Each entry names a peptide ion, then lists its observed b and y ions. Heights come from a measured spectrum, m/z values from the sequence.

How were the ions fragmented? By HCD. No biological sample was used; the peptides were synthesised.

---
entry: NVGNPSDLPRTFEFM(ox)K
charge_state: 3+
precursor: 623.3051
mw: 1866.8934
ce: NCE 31
productMz: [147.113, 214.119, 271.140, 294.148, 385.183, 441.217, 536.268, 570.259, 592.810, 650.324, 693.840, 714.349, 717.328, 742.366, 787.884, 799.388, 827.898, 877.433, 1071.529, 1184.613, 1299.640, 1386.672]
relInt: [162, 466, 92, 132, 34, 99, 41, 30, 181, 49, 69, 17, 19, 999, 24, 120, 772, 19, 152, 57, 37, 45]
ann: ["y1", "b2", "b3", "y2", "b4", "y3", "y8(2+)", "y4", "y9(2+)", "y10(2+)", "y11(2+)", "b13(2+)", "y5", "y12(2+)", "b14(2+)", "y13(2+)", "y14(2+)", "y15(2+)", "y8", "y9", "y10", "y11"]

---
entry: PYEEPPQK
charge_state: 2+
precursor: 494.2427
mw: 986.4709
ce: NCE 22
productMz: [147.113, 261.123, 372.224, 390.166, 445.716, 469.277, 519.209, 598.320, 727.362, 841.373, 890.425]
relInt: [76, 489, 52, 217, 58, 564, 341, 217, 999, 106, 614]
ann: ["y1", "b2", "y3", "b3", "y7(2+)", "y4", "b4", "y5", "y6", "b7", "y7"]

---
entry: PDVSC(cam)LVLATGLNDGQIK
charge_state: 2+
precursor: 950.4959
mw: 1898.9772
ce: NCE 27
productMz: [147.113, 213.087, 260.197, 312.155, 388.255, 399.187, 445.277, 559.218, 560.304, 672.302, 674.347, 771.371, 787.431, 844.452, 844.456, 884.455, 945.500, 955.492, 1016.537, 1056.539, 1113.561, 1129.621, 1226.645, 1228.690, 1341.774, 1455.715, 1501.804, 1588.836, 1687.905]
relInt: [68, 432, 84, 413, 26, 261, 303, 203, 100, 493, 186, 629, 92, 508, 508, 297, 713, 180, 890, 65, 29, 999, 20, 460, 174, 14, 116, 109, 17]
ann: ["y1", "b2", "y2", "b3", "y3", "b4", "y4", "b5", "y5", "b6", "y6", "b7", "y7", "y8", "y16(2+)", "b8", "y9", "b9", "y10", "b10", "b11", "y11", "b12", "y12", "y13", "b14", "y14", "y15", "y16"]